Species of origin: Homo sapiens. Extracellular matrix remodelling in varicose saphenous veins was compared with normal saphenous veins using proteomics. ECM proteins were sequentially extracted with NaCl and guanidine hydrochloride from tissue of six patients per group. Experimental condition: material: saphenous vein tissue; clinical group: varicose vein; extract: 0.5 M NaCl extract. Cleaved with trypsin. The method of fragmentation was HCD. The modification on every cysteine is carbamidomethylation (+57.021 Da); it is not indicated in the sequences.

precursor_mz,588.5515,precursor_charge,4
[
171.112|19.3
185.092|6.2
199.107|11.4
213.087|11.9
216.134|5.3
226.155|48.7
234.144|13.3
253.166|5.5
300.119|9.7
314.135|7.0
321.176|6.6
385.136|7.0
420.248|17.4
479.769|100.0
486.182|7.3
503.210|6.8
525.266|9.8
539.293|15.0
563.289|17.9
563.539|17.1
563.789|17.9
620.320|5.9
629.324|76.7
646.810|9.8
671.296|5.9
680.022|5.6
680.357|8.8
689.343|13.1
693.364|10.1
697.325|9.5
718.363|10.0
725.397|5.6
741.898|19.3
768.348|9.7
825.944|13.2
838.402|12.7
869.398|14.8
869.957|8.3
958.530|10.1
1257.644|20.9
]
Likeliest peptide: TPDGN[Deamidated]KSPAPKPSDLRPGDVSSK (very high, 99%)
Calculated mass: 2350.1765 Da
Mass error: +0.2 ppm
Matched intensity: 86%
Protein match: Caldesmon (CALD1, Q05682)
Protein positions: 753-775
Organism: Homo sapiens
Measured neutral mass: 2350.177 Da
Order not shown by the fragments: G4-N5, K6-S7, P8-A9, P10-K11, P12-D14, L15-R16, P17-D19, S22-K23
Matched peaks: {"171.112": "a2", "185.092": "SP internal", "199.107": "b2", "213.087": "PD internal", "216.134": "y2-H2O", "226.155": "PK internal", "234.144": "y2", "300.119": "PSD internal", "314.135": "b3", "321.176": "y3", "385.136": "PDGN[Deamidated] internal", "420.248": "y4", "479.769": "y9²⁺", "486.182": "b5", "525.266": "PKPSD internal", "563.289": "y22⁴⁺", "563.539": "y22⁴⁺ isotope", "563.789": "y22⁴⁺ 2nd isotope", "620.320": "y12-H2O²⁺", "629.324": "y12²⁺", "680.022": "y20³⁺", "680.357": "y20³⁺ isotope", "689.343": "y7", "697.325": "b14²⁺", "718.363": "y21³⁺", "741.898": "y14²⁺", "825.944": "y16²⁺", "869.398": "b9", "958.530": "y9", "1257.644": "y12"}